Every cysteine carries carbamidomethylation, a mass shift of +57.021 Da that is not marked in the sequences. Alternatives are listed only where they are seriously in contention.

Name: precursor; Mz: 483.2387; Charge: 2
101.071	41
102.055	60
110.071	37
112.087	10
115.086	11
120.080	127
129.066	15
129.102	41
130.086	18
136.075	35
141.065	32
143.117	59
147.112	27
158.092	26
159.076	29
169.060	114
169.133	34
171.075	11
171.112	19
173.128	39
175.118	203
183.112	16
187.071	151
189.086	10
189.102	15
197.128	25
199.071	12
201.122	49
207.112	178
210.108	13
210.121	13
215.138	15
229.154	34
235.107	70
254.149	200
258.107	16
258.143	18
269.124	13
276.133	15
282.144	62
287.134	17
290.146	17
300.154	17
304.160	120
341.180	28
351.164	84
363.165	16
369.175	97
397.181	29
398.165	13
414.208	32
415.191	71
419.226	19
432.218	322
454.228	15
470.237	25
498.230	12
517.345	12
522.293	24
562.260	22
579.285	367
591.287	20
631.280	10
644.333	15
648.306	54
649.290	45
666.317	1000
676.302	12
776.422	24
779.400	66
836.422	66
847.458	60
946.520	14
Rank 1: EGISFQER (0.99)
Modified residues: none
Monoisotopic mass: 964.4614 Da
Precursor error: +1.5 ppm
Intensity explained: 78%
From protein: Protein D2-like (LOC116291164, A0A6P8HEJ6)
Specificity: one end was not made by the enzyme
Peaks accounted for:
175.118 y1 +R
304.160 y2 +E
432.218 y3 +Q
579.285 y4 +F
290.146 y4(2+)
666.317 y5 +S
779.400 y6 +I
836.422 y7 +G
187.071 b2 +EG
300.154 b3 +I
158.092 y1-NH3
287.134 y2-NH3
414.208 y3-H2O
415.191 y3-NH3
562.260 y4-NH3
648.306 y5-H2O
649.290 y5-NH3
169.060 b2-H2O
282.144 b3-H2O
369.175 b4-H2O
102.055 a1
159.076 a2
143.117 int GI-CO
171.112 int GI
173.128 int IS-CO
183.112 int IS-H2O
201.122 int IS
207.112 int SF-CO
235.107 int SF
258.107 int QE
258.143 int GIS
276.133 int FQ
363.165 int SFQ
101.071 Imm-Q
112.087 Imm-R-NH3
120.080 Imm-F

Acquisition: Sample species: Actinia fragacea. Sample details: extract: SDT buffer protein extract, trypsin digest. Enzyme: trypsin. MS instrument: Q Exactive HF.